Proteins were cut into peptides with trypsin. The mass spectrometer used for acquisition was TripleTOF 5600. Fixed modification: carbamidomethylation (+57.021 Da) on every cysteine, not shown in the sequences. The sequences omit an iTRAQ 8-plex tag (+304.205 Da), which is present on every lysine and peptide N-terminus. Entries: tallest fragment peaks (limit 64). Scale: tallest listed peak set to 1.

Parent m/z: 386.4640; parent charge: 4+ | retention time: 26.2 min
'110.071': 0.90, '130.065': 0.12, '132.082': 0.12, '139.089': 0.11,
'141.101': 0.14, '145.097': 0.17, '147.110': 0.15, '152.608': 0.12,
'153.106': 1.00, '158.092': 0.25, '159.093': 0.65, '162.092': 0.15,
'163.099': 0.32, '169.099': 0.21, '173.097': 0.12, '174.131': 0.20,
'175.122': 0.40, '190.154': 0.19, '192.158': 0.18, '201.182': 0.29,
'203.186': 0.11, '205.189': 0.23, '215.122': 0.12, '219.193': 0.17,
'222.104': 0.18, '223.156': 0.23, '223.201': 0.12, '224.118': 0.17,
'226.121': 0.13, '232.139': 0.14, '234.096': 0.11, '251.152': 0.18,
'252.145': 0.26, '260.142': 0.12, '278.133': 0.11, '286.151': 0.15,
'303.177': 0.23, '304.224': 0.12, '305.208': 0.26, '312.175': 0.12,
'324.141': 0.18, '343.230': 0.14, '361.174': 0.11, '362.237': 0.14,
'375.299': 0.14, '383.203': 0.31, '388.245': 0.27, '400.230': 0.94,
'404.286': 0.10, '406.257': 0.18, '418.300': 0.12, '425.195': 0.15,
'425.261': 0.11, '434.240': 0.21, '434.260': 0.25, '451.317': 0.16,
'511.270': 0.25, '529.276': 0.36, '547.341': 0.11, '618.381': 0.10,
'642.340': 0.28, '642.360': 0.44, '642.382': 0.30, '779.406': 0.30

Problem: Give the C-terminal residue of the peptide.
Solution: R, arginine.

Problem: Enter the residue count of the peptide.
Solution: It contains 11 residues.

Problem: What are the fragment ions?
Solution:
imm H: 110.071
y1-NH3: 158.092
imm W: 159.093
y1: 175.122
int. PAG: 226.121
y2: 232.139
y3-NH3: 286.151
y3: 303.177
y4-NH3: 383.203
y4: 400.230
b1: 406.257
int. TWH: 425.195
y5-H2O: 511.270
y5: 529.276
y6: 642.360
y7: 779.406

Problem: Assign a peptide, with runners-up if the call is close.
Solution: TATWHLEPAGR (confident, 99%)

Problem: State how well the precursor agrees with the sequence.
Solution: Calculation gives m/z 386.4637, hence an error of +0.8 ppm.

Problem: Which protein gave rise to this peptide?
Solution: Acyl-CoA thioesterase 2 (LOC101092274, A0ABI8A1C5), residues 40 to 50.

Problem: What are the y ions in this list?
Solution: y1, y2, y3, y4, y5, y6 and y7.

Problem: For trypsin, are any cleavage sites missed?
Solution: Missed sites: 0.